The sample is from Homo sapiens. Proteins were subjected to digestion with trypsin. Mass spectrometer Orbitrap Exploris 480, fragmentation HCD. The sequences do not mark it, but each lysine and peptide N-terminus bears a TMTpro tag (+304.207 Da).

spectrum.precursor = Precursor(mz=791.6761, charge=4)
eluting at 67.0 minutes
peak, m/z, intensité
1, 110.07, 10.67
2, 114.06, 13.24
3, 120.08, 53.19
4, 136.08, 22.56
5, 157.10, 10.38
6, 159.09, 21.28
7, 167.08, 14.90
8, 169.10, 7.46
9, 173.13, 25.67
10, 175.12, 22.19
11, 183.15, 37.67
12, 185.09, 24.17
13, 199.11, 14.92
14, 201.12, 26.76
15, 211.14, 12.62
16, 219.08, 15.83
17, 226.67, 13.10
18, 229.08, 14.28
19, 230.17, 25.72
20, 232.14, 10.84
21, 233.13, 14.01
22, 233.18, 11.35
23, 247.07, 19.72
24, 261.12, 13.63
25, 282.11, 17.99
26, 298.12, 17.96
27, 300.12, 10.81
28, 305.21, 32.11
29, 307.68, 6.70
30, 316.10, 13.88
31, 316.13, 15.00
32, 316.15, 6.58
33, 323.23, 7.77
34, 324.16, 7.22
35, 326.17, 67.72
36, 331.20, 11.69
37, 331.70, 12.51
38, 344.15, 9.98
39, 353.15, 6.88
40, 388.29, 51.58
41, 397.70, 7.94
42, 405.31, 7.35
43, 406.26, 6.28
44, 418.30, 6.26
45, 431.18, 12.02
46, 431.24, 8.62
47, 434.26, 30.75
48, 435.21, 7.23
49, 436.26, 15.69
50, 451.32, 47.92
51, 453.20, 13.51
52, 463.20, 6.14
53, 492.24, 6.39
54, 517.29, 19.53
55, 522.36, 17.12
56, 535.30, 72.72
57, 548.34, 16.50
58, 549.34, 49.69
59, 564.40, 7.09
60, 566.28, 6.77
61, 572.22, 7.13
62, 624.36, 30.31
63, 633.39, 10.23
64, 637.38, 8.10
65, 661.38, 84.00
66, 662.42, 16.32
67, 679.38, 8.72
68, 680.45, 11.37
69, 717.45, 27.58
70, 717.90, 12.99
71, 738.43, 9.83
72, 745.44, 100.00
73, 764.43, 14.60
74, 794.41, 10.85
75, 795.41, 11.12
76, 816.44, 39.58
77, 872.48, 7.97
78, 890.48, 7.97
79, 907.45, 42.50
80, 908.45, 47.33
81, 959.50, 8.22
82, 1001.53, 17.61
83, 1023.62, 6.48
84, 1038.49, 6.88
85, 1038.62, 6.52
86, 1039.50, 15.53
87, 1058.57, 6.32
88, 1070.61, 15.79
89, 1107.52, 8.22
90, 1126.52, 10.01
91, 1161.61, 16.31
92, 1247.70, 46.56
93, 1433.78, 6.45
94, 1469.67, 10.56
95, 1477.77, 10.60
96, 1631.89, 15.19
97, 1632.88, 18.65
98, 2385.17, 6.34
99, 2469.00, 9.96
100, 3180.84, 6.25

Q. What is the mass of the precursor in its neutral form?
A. Neutral mass: 3162.675 Da; formula: (m/z − 1.00728) × 4.

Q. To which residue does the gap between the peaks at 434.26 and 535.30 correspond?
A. The difference is 101.04, which corresponds to threonine (T), residue mass 101.05.

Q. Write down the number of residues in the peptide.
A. Its length is 22 residues.

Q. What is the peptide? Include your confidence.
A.
- ETPLPIDPSMFPTWPAKSEQQR: 0.99

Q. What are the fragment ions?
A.
y1: 175.12
y3: 431.24
y5 2+: 324.16
y8: 1247.70
y8 2+: 624.36
y9: 1433.78
y11: 1631.89
y11 2+: 816.44
b1: 434.26
b2: 535.30
b4: 745.44
b7: 1070.61
b2-H2O: 517.29
a1: 406.26
a4: 717.45
int. DPS-H2O: 282.11
int. PSM-H2O: 298.12
int. DPS: 300.12
int. PSM: 316.13
int. PID: 326.17
int. PSMF: 463.20
immonium F: 120.08
immonium W: 159.09
cleaved tag: 305.21
y11 isotope: 1632.88

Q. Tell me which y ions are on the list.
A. y1, y3, y5, y8, y9 and y11.

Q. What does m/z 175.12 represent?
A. Ion: y1. m/z: 175.12. Corresponds to the last residue (R), charge 1+.